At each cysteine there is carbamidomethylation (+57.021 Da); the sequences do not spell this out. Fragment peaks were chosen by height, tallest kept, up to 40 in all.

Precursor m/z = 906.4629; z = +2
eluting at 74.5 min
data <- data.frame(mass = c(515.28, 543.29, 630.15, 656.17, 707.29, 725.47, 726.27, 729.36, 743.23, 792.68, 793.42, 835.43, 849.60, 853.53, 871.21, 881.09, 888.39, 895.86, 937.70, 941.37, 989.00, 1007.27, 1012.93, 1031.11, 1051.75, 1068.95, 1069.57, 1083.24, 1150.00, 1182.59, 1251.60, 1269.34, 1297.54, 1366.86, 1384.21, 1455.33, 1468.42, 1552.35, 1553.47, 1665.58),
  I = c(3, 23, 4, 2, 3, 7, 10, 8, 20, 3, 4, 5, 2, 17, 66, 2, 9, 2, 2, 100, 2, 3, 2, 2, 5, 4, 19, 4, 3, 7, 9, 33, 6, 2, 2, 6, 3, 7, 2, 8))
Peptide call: NIEASDLQPDWPSVLK
Assignment confidence: very strong
PTMs: none; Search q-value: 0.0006; Protein: SCP domain-containing protein (NPIL_532201, A0A8X6QFI5); Measured neutral mass: 1810.911 Da
Fragment ions:
543.29,y5
729.36,y6
941.37,y8
1069.57,y9
1182.59,y10
1297.54,y11
792.68,y14++
515.28,b5
630.15,b6
743.23,b7
871.21,b8
1083.24,b10
1269.34,b11
1552.35,b14
1665.58,b15
726.27,b7-NH3
1251.60,b11-H2O
1553.47,b14 isotope

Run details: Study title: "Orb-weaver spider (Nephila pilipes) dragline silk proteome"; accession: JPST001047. Sample source (organism): Nephila pilipes. Recorded for this sample: material: dragline silk. Proteins were proteolysed with trypsin. Source instrument: LTQ Orbitrap. MS2 resolution: low (0.5 m/z tolerance).